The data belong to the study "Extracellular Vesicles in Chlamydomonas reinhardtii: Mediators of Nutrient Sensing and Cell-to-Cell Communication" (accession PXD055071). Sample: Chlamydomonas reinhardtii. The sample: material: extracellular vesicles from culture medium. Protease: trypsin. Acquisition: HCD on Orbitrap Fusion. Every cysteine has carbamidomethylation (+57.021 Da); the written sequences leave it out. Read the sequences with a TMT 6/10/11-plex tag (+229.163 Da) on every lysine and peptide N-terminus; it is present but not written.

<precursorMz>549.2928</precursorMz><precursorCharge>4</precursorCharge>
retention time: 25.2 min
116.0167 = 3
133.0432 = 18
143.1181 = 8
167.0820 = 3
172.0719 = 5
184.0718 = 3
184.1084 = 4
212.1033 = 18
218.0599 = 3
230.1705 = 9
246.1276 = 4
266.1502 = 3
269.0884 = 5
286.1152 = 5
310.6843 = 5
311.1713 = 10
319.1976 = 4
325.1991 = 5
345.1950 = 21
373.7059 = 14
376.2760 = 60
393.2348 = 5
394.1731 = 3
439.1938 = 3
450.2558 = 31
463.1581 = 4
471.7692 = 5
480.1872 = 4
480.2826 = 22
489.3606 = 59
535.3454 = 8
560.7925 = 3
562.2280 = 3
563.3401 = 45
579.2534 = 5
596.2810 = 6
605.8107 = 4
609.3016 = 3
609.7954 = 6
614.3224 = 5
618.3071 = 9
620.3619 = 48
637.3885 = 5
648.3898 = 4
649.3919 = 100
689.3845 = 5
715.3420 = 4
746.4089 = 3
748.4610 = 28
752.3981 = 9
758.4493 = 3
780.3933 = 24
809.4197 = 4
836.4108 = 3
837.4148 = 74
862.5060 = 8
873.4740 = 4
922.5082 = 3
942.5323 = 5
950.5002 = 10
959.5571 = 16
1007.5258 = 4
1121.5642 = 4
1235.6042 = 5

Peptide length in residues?
16 residues in total.

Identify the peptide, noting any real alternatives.
YGLGCGIGNNPNVCLK - firm

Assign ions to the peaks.
376.2760 (y1) | 489.3606 (y2) | 649.3919 (y3) | 325.1991 (y3^2) | 748.4610 (y4) | 862.5060 (y5) | 959.5571 (y6) | 480.2826 (y6^2) | 393.2348 (b1) | 450.2558 (b2) | 563.3401 (b3) | 620.3619 (b4) | 780.3933 (b5) | 837.4148 (b6) | 950.5002 (b7) | 1007.5258 (b8) | 1121.5642 (b9) | 1235.6042 (b10) | 942.5323 (y6-17) | 471.7692 (y6-17^2) | 614.3224 (y9-17^2) | 535.3454 (a3) | 752.3981 (a5) | 809.4197 (a6) | 922.5082 (a7) | 172.0719 (internal GN) | 184.1084 (internal NP-28) | 212.1033 (internal NP) | 218.0599 (internal GC) | 286.1152 (internal GNN) | 311.1713 (internal PNV) | 133.0432 (Imm-C(cam)) | 230.1705 (tag ion)

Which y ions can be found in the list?
y1, y2, y3, y4, y5 and y6.

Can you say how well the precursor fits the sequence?
Calculation gives m/z 549.2933, hence an error of -0.9 ppm.

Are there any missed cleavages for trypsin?
Missed cleavages: none.